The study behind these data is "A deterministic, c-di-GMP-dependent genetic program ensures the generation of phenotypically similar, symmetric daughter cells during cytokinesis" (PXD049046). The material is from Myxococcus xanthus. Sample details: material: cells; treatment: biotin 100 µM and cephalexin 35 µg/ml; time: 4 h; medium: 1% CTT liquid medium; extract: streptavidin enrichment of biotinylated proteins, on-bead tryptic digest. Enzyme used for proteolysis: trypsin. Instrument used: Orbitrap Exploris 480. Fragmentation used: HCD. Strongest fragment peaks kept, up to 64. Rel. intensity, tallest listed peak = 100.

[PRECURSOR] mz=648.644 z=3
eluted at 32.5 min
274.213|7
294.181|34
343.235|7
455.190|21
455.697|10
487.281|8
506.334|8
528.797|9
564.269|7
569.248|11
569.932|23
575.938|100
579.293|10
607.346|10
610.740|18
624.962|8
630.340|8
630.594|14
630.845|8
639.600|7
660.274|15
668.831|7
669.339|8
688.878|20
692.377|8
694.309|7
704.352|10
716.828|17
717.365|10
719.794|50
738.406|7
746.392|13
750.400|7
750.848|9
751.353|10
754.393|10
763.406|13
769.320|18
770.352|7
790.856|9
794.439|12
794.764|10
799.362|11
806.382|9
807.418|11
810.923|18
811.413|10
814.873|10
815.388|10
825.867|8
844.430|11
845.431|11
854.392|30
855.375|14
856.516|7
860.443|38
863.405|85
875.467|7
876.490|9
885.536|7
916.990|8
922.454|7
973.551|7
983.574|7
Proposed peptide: AFPQINAEIDGEDVIFK + a potassium ion in place of a proton (+37.956 Da) (site open)
Confidence in the match: 90%
Other contenders: none found
Fragment assignments: 294.18 = y2, 506.33 = y4, 575.94 = y15³⁺, 624.96 = y16³⁺, 694.31 = y12²⁺, 750.40 = y6, 750.85 = y13²⁺, 751.35 = y13²⁺ M+1, 807.42 = y7, 814.87 = y14²⁺, 854.39 = y15-H2O²⁺, 863.41 = y15²⁺, 922.45 = y8